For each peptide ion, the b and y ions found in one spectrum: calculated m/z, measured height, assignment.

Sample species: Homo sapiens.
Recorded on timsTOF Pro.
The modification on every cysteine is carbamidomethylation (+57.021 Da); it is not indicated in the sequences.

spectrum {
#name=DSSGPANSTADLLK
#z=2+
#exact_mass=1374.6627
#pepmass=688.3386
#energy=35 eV
# m/z	abundance [%]	Annotation
347.120	100	b4
373.281	78	y3
488.308	30	y4
515.210	45	b6
559.345	48	y5
629.253	69	b7
660.393	36	y6
747.425	54	y7
861.468	91	y8
888.369	54	b10
932.505	7	y9
1029.557	51	y10
1086.579	39	y11
1173.611	23	y12
}

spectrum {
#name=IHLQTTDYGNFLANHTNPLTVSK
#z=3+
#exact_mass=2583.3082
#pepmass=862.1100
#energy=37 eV
# m/z	abundance [%]	Annotation
333.213	57	y3
364.234	69	b3
492.293	52	b4
647.859	71	y12^2
758.441	62	y7
809.415	29	b7
859.488	52	y8
1047.019	24	y19^2
1110.590	100	y10
1111.048	70	y20^2
1126.558	88	b20^2
1143.543	65	b10
1167.590	49	y21^2
}

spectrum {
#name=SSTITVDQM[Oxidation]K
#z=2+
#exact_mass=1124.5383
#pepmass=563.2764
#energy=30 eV
# m/z	abundance [%]	Annotation
294.148	100	y2
422.207	74	y3
490.251	55	b5
537.234	60	y4
636.302	90	y5
737.350	31	y6
951.482	74	y8
}

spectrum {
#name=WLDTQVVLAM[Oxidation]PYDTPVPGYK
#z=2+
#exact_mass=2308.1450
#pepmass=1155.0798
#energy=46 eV
# m/z	abundance [%]	Annotation
464.250	100	y4
660.372	44	y6
743.372	96	b6
761.419	14	y7
842.441	67	b7
1136.562	58	y10
1173.597	53	b10
1354.635	34	y12
}

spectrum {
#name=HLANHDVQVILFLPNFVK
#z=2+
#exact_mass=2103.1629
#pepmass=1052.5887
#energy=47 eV
# m/z	abundance [%]	Annotation
251.150	67	b2
393.250	68	y3
436.230	96	b4
573.289	68	b5
604.345	44	y5
688.316	100	b6
717.429	43	y6
787.385	92	b7
915.443	88	b8
977.582	22	y8
1127.596	74	b10
1500.832	25	b13
}

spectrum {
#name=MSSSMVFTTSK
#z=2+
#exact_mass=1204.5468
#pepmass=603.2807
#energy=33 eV
# m/z	abundance [%]	Annotation
335.193	63	y3
436.240	34	y4
583.309	33	y5
682.377	100	y6
900.450	34	y8
1074.514	25	y10
}

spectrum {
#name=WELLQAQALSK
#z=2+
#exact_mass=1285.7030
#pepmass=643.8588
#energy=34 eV
# m/z	abundance [%]	Annotation
316.129	52	b2
418.266	37	y4
429.213	43	b3
542.297	15	b4
546.325	91	y5
617.362	58	y6
745.420	62	y7
858.504	100	y8
971.588	53	y9
1100.631	22	y10
1140.605	73	b10
}

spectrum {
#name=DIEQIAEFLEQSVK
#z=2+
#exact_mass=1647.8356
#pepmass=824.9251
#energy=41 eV
# m/z	abundance [%]	Annotation
333.213	41	y3
358.161	4	b3
461.272	53	y4
486.219	37	b4
590.314	38	y5
599.304	100	b5
703.398	5	y6
799.383	31	b7
850.467	36	y7
946.452	46	b8
979.509	25	y8
1050.547	18	y9
1163.631	27	y10
}

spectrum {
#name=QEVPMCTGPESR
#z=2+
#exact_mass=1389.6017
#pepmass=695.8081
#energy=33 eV
# m/z	abundance [%]	Annotation
357.177	92	b3
545.268	88	y5
646.315	100	y6
806.346	65	y7
937.387	90	y8
1034.439	53	y9
1133.508	88	y10
}

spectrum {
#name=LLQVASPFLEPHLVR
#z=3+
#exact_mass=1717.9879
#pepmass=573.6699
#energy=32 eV
# m/z	abundance [%]	Annotation
355.234	27	b3
387.271	26	y3
432.259	29	y7^2
505.793	45	y8^2
524.330	34	y4
525.340	36	b5
554.319	80	y9^2
597.835	67	y10^2
612.372	22	b6
621.383	76	y5
682.888	38	y12^2
750.426	64	y6
863.510	100	y7
1010.578	28	y8
1107.631	35	y9
1194.663	18	y10
1195.672	19	b11
1265.700	12	y11
}